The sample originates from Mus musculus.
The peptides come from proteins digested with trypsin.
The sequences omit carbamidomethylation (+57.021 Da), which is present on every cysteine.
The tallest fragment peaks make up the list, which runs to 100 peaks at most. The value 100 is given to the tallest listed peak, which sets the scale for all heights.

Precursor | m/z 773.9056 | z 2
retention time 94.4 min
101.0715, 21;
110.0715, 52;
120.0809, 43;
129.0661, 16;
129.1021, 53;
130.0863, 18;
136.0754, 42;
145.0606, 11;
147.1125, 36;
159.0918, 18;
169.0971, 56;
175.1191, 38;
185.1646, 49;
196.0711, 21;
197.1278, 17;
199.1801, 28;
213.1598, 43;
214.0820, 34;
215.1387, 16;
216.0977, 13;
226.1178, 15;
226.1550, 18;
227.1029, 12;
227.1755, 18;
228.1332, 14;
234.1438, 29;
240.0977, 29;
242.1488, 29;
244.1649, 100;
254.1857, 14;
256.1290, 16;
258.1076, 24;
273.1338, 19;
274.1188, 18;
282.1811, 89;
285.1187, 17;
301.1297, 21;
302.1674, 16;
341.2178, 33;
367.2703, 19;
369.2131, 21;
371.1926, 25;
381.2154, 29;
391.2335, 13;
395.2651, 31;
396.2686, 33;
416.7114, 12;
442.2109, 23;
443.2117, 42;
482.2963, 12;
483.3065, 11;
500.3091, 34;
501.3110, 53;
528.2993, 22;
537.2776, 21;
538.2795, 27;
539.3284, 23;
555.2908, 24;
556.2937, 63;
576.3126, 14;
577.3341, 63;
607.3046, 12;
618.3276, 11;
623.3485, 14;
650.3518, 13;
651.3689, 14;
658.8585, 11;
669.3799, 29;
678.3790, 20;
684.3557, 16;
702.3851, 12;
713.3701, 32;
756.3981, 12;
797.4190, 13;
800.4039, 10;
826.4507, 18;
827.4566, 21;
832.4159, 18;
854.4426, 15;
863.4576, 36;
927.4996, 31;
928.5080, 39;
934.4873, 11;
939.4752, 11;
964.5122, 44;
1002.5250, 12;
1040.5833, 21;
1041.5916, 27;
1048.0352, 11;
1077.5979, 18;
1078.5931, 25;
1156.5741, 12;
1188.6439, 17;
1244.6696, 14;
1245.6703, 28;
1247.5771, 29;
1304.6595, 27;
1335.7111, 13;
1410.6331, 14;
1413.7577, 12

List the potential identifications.
GSSAGFLTLHNAFPK
Estimated probability: 99%

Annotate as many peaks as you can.
y1 (147.1125) | y2 (244.1649) | y3 (391.2335) | y5 (576.3126) | y6 (713.3701) | y7 (826.4507) | y8 (927.4996) | y9 (1040.5833) | y11 (1244.6696) | b2 (145.0606) | b12 (1156.5741) | y1-H2O (129.1021) | y1-NH3 (130.0863) | y2-H2O (226.1550) | b3-H2O (214.0820) | b4-H2O (285.1187) | immonium H (110.0715) | immonium F (120.0809)

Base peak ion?
The peak at m/z 244.1649 comes from y2, that is, the last 2 residues (PK), charge 1+.

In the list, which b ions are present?
b2 and b12.

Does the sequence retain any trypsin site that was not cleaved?
Missed sites: 0.

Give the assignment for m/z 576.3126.
mz=576.3126; ion=y5; description=the last 5 residues (NAFPK), charge 1+